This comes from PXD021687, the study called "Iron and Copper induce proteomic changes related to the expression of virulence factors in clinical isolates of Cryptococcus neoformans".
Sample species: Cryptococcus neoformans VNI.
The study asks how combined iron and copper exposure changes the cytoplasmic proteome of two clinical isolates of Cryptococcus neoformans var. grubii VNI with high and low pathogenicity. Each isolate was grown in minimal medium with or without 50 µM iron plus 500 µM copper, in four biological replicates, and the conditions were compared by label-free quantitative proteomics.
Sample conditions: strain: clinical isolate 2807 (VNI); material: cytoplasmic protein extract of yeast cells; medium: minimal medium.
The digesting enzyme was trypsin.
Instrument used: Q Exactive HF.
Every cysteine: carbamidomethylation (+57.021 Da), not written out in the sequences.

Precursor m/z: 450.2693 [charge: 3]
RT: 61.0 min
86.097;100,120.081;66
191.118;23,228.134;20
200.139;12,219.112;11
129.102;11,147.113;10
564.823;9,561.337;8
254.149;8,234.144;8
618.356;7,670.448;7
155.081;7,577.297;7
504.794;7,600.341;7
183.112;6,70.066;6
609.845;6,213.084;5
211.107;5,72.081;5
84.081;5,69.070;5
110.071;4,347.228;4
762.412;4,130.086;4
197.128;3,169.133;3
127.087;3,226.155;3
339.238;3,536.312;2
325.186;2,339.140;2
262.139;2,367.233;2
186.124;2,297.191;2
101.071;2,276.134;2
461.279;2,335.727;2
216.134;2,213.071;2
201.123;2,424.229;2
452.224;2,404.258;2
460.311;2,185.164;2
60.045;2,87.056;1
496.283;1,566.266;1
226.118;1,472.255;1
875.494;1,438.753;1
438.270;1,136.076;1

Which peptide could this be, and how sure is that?
INISNHPLILSK (high)

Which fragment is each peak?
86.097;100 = immonium L/I,120.081;66 = ?
191.118;23 = ?,228.134;20 = b2
200.139;12 = a2,219.112;11 = ?
129.102;11 = y1-H2O,147.113;10 = y1
564.823;9 = ?,561.337;8 = y10 2+
254.149;8 = ?,234.144;8 = y2
618.356;7 = y11 2+,670.448;7 = y6
155.081;7 = ?,577.297;7 = ?
504.794;7 = y9 2+,600.341;7 = ?
183.112;6 = internal-IS-H2O,70.066;6 = immonium P
609.845;6 = y11-NH3 2+,213.084;5 = ?
211.107;5 = b2-NH3,72.081;5 = ?
84.081;5 = immonium K-NH3,69.070;5 = ?
110.071;4 = immonium H,347.228;4 = y3
762.412;4 = ?,130.086;4 = y1-NH3
197.128;3 = ?,169.133;3 = ?
127.087;3 = ?,226.155;3 = ?
339.238;3 = ?,536.312;2 = ?
325.186;2 = ?,339.140;2 = internal-SNH
262.139;2 = ?,367.233;2 = ?
186.124;2 = ?,297.191;2 = ?
101.071;2 = ?,276.134;2 = ?
461.279;2 = y8 2+,335.727;2 = y6 2+
216.134;2 = y2-H2O,213.071;2 = ?
201.123;2 = internal-IS,424.229;2 = ?
452.224;2 = internal-ISNH,404.258;2 = y7 2+
460.311;2 = y4,185.164;2 = ?
60.045;2 = immonium S,87.056;1 = immonium N
496.283;1 = y9-NH3 2+,566.266;1 = ?
226.118;1 = ?,472.255;1 = ?
875.494;1 = ?,438.753;1 = ?
438.270;1 = ?,136.076;1 = ?

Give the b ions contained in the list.
b2.

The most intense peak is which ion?
Peak m/z 86.097 -> immonium L/I: the immonium ion of leucine or isoleucine.